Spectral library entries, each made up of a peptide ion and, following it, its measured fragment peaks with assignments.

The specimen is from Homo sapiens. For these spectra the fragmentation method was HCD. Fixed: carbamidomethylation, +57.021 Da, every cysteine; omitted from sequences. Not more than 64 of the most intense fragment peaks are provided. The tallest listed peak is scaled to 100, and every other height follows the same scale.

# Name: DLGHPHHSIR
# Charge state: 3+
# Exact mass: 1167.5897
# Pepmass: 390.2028
# m/e,rel. int.,Annotation
201.123,100,a2
470.746,95,y8^2+
746.404,59,y6
373.705,51,y6^2+
195.087,42,internal GH
256.650,21,y4^2+
512.293,19,y4
375.234,16,y3
110.072,15,H immonium
229.118,13,b2
351.861,12,y9^3+
384.199,12,prec-18^3+
314.166,11,y8^3+
357.067,11,
167.093,10,internal GH-28
178.061,10,
325.179,10,y5^2+
532.280,10,
235.118,9,internal HP
149.023,9,
649.350,8,y5
223.063,8,
657.311,7,b6
364.700,6,y6-18^2+
442.233,6,y7^2+
423.199,6,b4
395.202,6,a4
433.230,5,y7-18^2+
356.069,5,
378.524,5,
175.119,5,y1
183.113,5,
295.159,5,y7^3+
527.292,4,y9^2+
475.740,4,
299.060,4,
330.172,4,
308.169,4,internal LGH
373.097,4,
167.055,3,
355.188,3,
167.034,3,
141.102,3,
461.737,3,y8-18^2+
166.061,2,
429.197,2,internal GHPH
288.202,2,y2
207.124,2,internal HP-28
184.097,2,
289.157,2,
358.066,2,
247.644,2,y4-18^2+
150.066,2,
397.688,2,b7^2+
156.102,2,
298.084,2,
345.860,2,
149.044,1,
122.071,1,
225.061,1,
401.204,1,
383.689,1,
225.042,1,
629.315,1,a6
Estimated confidence: firm, 99%

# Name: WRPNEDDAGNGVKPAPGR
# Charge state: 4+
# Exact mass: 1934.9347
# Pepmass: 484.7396
# m/e,rel. int.,Annotation
476.772,100,y10^2+
569.801,99,y12^2+
497.283,99,y5
552.277,94,
689.356,91,
512.287,88,y11^2+
251.102,84,
480.734,83,prec-17^4+ 13C
627.313,58,y13^2+
480.484,55,prec-17^4+
343.187,42,b2
618.318,42,
583.958,41,y17^3+
326.160,39,b2-17
129.102,38,
279.096,37,
170.060,37,
453.209,35,
476.233,35,
391.166,32,b6-17^2+
651.344,29,
476.480,27,
554.282,26,b4
475.981,25,
132.081,23,
531.924,23,y16^3+
602.628,22,
625.375,22,y6
683.326,21,b5
578.288,20,
402.132,19,
374.137,19,
399.679,18,b6^2+
602.291,18,
159.091,17,W immonium
329.194,17,y3
333.653,16,b5-17^2+
391.238,15,y8^2+
448.256,15,y9^2+
471.728,15,
175.119,15,y1
457.191,15,b7^2+
503.292,14,
328.167,14,
448.681,14,b7-17^2+
913.379,13,b7
526.251,13,
420.141,12,
319.656,12,
321.074,12,
342.165,12,b5^2+
262.150,11,
303.065,10,
313.192,10,y6^2+
571.198,10,internal PNEDD
577.954,10,
748.854,10,y15^2+
249.144,10,y5^2+
561.291,9,y12-17^2+
456.171,9,internal PNED
492.710,9,b8^2+
320.074,9,
269.132,8,b4-17^2+
136.076,8,
Estimated confidence: firm, 99%

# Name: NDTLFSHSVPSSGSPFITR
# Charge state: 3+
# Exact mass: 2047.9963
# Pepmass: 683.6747
# m/e,rel. int.,Annotation
1048.546,100,y10
633.373,60,y5
951.492,49,y9
524.777,48,y10^2+
864.459,43,y8
777.427,36,y7
983.458,34,b9-18
1001.482,25,b9
230.078,24,b2
884.395,22,b8-18
317.191,18,y5^2+
764.424,16,
120.082,15,F immonium
441.191,14,
536.326,13,y4
429.090,13,
202.083,8,a2
426.200,8,b4-18
721.400,7,
225.099,7,internal SH
313.115,7,b3-18
1030.540,7,y10-18
540.260,7,
487.246,7,
254.115,7,
902.407,7,b8
331.126,6,b3
874.415,6,a8
157.098,6,internal PS-28
355.072,6,
110.072,6,H immonium
185.093,6,internal PS
359.031,6,
754.388,6,
1478.407,5,
903.394,5,
720.409,5,y6
424.231,5,
459.199,5,internal FSHS
507.975,5,
879.392,5,
660.752,5,
312.130,5,internal SHS
673.329,5,
686.356,5,y13^2+
389.252,5,y3
853.955,4,
423.724,4,y8-18^2+
899.424,4,
478.728,4,
717.009,4,
430.324,4,
175.120,4,y1
184.073,4,
434.677,4,
382.718,4,
478.243,4,
129.104,3,
284.010,3,
136.076,3,
215.141,3,internal TL
240.240,3,
173.089,2,
180.810,2,
Estimated confidence: firm, 99%

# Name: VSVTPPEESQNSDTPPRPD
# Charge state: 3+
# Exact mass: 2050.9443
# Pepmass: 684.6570
# m/e,rel. int.,Annotation
581.305,100,y5
387.225,57,b4
682.353,50,y6
369.214,35,b4-18
268.166,34,b3-18
484.252,33,y4
984.390,23,
201.123,21,internal VT
797.377,20,y7
270.146,19,internal SVT-18
187.108,19,b2
884.411,17,y8
1085.440,16,
231.098,15,y2
998.455,15,y9
833.373,15,y15^2+
288.155,14,internal SVT
869.361,13,
453.197,13,internal PPEE
159.113,11,a2
782.329,11,
294.951,9,
429.091,9,
359.227,7,a4
324.191,7,
324.157,7,internal PPE
668.291,5,internal PPEESQ
466.274,5,
173.129,5,internal VT-28
286.176,5,b3
885.401,5,
1041.447,4,
839.415,4,b8
1880.765,4,
291.156,4,y5^2+
351.208,4,
1581.186,4,
710.368,4,b7
866.425,4,
824.366,4,y15-18^2+
638.329,3,
171.113,3,internal TP-28
1706.399,3,
216.098,3,internal SQ
359.027,3,
692.348,3,
986.412,3,
779.380,3,
981.436,3,y9-17
223.143,3,
227.104,3,internal PE
430.088,3,
183.113,3,internal VT-18
240.170,3,
298.138,3,
356.145,3,internal PEE
199.108,2,internal TP
355.071,2,
309.964,2,
129.102,2,
159.125,2,
130.050,2,
128.106,2,
121.237,1,
Estimated confidence: firm, 99%